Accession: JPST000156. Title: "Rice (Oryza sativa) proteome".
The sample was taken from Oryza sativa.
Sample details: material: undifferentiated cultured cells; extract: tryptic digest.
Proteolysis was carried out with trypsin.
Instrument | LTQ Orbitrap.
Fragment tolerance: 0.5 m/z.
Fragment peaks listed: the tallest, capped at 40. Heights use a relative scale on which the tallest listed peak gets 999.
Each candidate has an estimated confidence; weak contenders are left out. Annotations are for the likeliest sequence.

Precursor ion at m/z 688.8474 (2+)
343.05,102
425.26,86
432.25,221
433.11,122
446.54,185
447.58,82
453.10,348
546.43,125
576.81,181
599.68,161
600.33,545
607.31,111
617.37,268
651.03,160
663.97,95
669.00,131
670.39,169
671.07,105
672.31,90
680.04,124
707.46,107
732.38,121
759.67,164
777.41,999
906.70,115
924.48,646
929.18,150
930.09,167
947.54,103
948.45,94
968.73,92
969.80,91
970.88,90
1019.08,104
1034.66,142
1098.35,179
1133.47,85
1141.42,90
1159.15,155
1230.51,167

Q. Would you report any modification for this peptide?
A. Yes, the peptide is modified: cyclisation to pyroglutamate on the N-terminus and carbamidomethylation on C6.

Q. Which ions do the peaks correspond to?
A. 432.25 is y4, 546.43 is y5, 617.37 is y6, 777.41 is y7, 924.48 is y8, 576.81 is y10(2+), 453.10 is b4, 600.33 is b5, 1230.51 is b11, 425.26 is a4, 732.38 is a6, 680.04 is precursor-H2O(2+)

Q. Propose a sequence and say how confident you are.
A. (pyro)-QIDLFC(cam)ANTIAK, secure, 99%

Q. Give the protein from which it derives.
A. Uncharacterized protein (OsJ_04950, A3A211), residues 115 to 126.